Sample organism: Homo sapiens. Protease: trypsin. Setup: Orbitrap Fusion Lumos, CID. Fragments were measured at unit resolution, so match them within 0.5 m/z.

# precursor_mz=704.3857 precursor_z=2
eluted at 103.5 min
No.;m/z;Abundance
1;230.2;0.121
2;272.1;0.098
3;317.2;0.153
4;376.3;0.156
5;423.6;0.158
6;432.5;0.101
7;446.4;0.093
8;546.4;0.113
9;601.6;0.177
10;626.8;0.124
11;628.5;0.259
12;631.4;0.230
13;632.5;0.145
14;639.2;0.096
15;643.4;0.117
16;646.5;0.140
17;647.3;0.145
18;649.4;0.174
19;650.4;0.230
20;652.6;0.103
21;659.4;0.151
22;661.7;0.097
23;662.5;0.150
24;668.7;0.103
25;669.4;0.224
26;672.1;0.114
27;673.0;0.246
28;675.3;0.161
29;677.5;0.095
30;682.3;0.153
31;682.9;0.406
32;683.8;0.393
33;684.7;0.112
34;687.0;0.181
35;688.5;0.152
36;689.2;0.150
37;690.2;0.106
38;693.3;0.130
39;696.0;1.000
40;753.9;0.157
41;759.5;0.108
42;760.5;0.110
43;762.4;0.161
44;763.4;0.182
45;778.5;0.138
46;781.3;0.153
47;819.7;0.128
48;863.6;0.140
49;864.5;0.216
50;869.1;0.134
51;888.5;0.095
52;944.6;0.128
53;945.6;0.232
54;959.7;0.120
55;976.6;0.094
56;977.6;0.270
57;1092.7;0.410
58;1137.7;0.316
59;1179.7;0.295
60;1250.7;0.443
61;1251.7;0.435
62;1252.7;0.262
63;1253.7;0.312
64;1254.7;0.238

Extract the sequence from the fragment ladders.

The precursor m/z of 704.3857 at charge 2+ translates to a neutral mass of 1406.757 Da.

In the y series, reading runs from the C-terminus and begins at water plus a proton (19.018):
y2 272.1: +253.1 = tentatively P + R, order unknown
y? 646.5: +374.4 = an open gap
y? 759.5: +113.0 = L/I
y? 944.6: +185.1 = tentatively A + N, or G + Q, order unknown
Last y ion to whole peptide (MH+): 463.2 = tentatively A + Y, or F + S, or H + P, or M(+15.99) + S, after taking off the terminal +229.16, order unknown

We read the b series from the N-terminus, starting from a proton (1.007):
b1 317.2: +316.2 = S with the terminal +229.16
b? 649.4: +332.2 = an open gap
b? 762.4: +113.0 = L/I
b? 863.6: +101.2 = T
b? 976.6: +113.0 = L/I
Gap between the last b ion and the whole peptide (MH+, less water): 413.2 = an open gap

Between the cleavages of b 317.2 and y 944.6, by the precursor mass: 147.0 = F
Between the cleavages of b 976.6 and y 272.1, by the precursor mass: 160.1 = C(+57.02)

Putting the steps together: (+229.16)-SF[185.1]LTLC(+57.02)[253.1]. This is not a full sequence. Mass does not tell L from I, so L stands for either.

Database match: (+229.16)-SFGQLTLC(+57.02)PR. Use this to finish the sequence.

GQ weighs 185.080, for the gap of 185.1.
PR weighs 253.154, for the gap of 253.1.
Calculated mass 1406.754 Da; observed 1406.757 Da.

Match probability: 0.99
Peak labels: b4-H2O at 631.4; b4 at 649.4; b5 at 762.4; b1 at 317.2; b6 at 863.6; y5 at 646.5; y8 at 944.6; y9²⁺ at 546.4; y6 at 759.5; y2 at 272.1; b7 at 976.6; b2-H2O at 446.4